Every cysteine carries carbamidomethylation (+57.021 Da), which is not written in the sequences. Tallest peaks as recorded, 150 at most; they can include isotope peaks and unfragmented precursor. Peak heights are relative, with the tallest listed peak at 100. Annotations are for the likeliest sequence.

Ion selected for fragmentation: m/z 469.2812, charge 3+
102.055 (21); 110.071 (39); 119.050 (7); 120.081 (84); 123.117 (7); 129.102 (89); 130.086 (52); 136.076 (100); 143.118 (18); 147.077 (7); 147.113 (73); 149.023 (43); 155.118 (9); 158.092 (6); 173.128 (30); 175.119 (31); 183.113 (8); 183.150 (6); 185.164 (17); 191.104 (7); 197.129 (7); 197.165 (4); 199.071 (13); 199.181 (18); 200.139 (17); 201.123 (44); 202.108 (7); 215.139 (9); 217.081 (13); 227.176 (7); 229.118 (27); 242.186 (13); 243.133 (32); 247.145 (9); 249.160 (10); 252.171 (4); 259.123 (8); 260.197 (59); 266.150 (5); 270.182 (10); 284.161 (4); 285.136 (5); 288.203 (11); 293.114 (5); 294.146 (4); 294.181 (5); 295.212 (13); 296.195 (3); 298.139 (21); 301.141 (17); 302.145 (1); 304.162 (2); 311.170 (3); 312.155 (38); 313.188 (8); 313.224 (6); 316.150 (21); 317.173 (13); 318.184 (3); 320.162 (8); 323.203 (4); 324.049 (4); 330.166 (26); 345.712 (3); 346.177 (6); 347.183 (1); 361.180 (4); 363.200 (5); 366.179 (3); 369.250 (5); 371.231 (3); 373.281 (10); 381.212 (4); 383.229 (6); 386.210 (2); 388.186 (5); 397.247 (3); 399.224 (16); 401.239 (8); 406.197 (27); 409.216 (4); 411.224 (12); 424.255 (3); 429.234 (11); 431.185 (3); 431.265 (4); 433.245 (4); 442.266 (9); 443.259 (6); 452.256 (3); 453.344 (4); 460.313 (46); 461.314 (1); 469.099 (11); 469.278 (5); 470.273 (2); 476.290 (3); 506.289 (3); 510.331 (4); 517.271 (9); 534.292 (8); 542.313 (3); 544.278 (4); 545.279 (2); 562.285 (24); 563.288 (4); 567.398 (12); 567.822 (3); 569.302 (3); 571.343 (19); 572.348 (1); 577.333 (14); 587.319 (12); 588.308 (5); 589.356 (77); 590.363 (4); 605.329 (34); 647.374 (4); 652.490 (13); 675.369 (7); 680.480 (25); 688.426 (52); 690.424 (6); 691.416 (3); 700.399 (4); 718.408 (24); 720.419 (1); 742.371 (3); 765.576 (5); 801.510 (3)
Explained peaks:
147.113 → y1+ +K
260.197 → y2+ +I
373.281 → y3+ +L
460.313 → y4+ +S
589.356 → y5+ +E
688.426 → y6+ +V
801.510 → y7+ +L
200.139 → b2+ +AK
313.224 → b3+ +L
442.266 → b4+ +E
605.329 → b5+ +Y
718.408 → b6+ +L
129.102 → y1-H2O+
130.086 → y1-NH3+
242.186 → y2-H2O+
571.343 → y5-H2O+
183.113 → b2-NH3+
295.212 → b3-H2O+
296.195 → b3-NH3+
424.255 → b4-H2O+
587.319 → b5-H2O+
588.308 → b5-NH3+
700.399 → b6-H2O+
577.333 → a5+
298.139 → internal-VES-H2O
312.155 → internal-ESL-H2O
316.150 → internal-VES
330.166 → internal-ESL
371.231 → internal-KLE
388.186 → internal-LEY-H2O
406.197 → internal-LEY
429.234 → internal-LVES
534.292 → internal-KLEY
102.055 → immonium E
136.076 → immonium Y
461.314 → y4+ iso1
572.348 → y5-H2O+ iso1
590.363 → y5+ iso1
ID: AKLEYLVESLIK [high, 99%]
Elemental formula: C66H112N14O19
Monoisotopic mass: 1404.8228 Da
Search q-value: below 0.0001
Organism: Schistosoma mansoni
Order taken from the database: A1-K2

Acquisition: Sample organism: Schistosoma mansoni. Sample details: material: male posterior third (back end); time: adult, 45 days after mouse infection; sex: male. The proteins underwent trypsin digestion.